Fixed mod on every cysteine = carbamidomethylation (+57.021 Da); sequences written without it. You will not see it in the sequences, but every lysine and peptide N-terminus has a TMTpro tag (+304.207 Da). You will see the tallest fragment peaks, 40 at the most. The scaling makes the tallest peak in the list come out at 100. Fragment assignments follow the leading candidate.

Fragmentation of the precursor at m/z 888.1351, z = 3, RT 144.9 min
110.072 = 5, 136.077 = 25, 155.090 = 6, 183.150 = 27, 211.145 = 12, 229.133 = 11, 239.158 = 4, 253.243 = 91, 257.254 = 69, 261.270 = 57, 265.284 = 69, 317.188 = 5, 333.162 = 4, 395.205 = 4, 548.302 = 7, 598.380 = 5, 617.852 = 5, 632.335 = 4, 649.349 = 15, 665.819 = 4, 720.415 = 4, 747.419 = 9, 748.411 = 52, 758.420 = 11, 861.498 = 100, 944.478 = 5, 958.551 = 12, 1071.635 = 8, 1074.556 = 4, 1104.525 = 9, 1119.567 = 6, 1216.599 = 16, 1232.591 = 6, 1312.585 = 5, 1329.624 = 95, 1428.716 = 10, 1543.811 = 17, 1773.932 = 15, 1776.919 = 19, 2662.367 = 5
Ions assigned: 598.380 y2+ | 758.420 y3+ | 944.478 y5+ | 1104.525 y6+ | 1232.591 y7+ | 1329.624 y8+ | 1428.716 y9+ | 548.302 b3+ | 649.349 b4+ | 748.411 b5+ | 861.498 b6+ | 958.551 b7+ | 1071.635 b8+ | 1312.585 y8-NH3+ | 183.150 IP-CO internal | 211.145 IP internal | 136.077 imm. Y
Best hit: AGDTVIPLYVPQCGECKF - 99%
Chemical formula: C107[13C]14H190N24[15N]4O34S2; Calculated mass: 2661.3792 Da; Backbone bonds with an ion: 13 of 17; Order taken from the database: A1-D3, G14-E15, K17-F18

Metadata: The origin of the sample is Cricetulus griseus. Experimental condition: run type: fraction series; strain: CHO-K1 GS; material: cells; extract: tryptic peptides, high pH reversed-phase fraction; fraction: fraction 3. Protease for the digest: trypsin. The experiment used timsTOF Pro as its mass spectrometer.